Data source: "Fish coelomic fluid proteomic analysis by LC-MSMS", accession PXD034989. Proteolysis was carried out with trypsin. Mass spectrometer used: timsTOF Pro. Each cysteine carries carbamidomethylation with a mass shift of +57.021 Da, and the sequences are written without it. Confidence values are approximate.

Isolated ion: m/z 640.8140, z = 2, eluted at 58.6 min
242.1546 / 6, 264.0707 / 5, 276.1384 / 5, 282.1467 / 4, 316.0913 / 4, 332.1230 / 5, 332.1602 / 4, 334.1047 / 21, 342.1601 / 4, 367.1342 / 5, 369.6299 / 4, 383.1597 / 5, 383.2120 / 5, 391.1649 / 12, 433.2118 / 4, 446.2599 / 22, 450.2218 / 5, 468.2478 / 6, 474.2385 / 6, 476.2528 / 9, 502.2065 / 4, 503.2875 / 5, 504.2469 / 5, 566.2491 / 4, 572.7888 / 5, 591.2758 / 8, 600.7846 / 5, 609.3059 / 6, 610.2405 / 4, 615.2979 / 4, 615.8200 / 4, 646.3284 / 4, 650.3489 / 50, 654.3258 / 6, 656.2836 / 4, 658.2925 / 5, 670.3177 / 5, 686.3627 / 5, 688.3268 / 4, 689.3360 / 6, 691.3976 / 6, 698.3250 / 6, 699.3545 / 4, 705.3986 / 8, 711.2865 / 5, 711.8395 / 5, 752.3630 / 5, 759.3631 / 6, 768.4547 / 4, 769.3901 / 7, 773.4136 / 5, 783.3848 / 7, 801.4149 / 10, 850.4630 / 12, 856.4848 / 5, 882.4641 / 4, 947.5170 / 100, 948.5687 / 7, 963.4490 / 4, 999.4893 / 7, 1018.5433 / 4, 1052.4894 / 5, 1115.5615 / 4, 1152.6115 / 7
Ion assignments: 947.52 is y9+ | 650.35 is y6+ | 446.26 is y4+ | 334.10 is b3+ | 850.46 is y8+ | 503.29 is y5+ | 1018.54 is y10+ | 1115.56 is y11-H2O+ | 316.09 is b3-H2O+
Sequence: M[Oxidation]DAPSLFGADIK (99%)
PTMs: oxidation on M1; Intensity explained: 43%; Bond coverage: 6 of 11; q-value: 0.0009; Observed mass: 1279.613 Da